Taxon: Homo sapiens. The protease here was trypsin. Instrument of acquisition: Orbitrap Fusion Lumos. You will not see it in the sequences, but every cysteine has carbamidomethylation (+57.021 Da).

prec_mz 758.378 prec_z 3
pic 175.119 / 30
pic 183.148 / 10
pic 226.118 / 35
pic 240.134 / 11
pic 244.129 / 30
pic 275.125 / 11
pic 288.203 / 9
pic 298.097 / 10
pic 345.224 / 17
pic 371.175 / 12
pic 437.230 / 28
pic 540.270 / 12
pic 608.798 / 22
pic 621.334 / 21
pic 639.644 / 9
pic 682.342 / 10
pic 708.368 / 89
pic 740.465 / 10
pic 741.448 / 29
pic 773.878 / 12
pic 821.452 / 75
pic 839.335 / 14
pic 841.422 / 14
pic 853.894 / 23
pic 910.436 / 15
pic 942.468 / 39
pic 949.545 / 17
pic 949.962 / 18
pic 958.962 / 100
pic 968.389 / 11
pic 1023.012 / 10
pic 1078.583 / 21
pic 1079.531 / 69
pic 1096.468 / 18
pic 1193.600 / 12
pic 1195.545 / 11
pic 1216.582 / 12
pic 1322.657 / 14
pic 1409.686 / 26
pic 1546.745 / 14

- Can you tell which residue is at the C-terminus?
  Arginine, i.e. R.

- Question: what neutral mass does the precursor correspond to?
  2272.112 Da, which is the difference m/z − 1.00728 multiplied by 3.

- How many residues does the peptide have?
  19 residues.

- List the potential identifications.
  IDKPLCHSEDEKLSFEAVR (prob. 0.99)

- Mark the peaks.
  y1 (175.119), y3 (345.224), y5 (621.334), y6 (708.368), y7 (821.452), y8 (949.545), y9 (1078.583), y11 (1322.657), y12 (1409.686), y13 (1546.745), y13^2+ (773.878), y14^2+ (853.894), y15^2+ (910.436), y16^2+ (958.962), y16^3+ (639.644), y17^2+ (1023.012), y17^3+ (682.342), b10 (1195.545), y16-18^2+ (949.962), internal-DK (244.129), internal-CH (298.097), internal-PLC (371.175)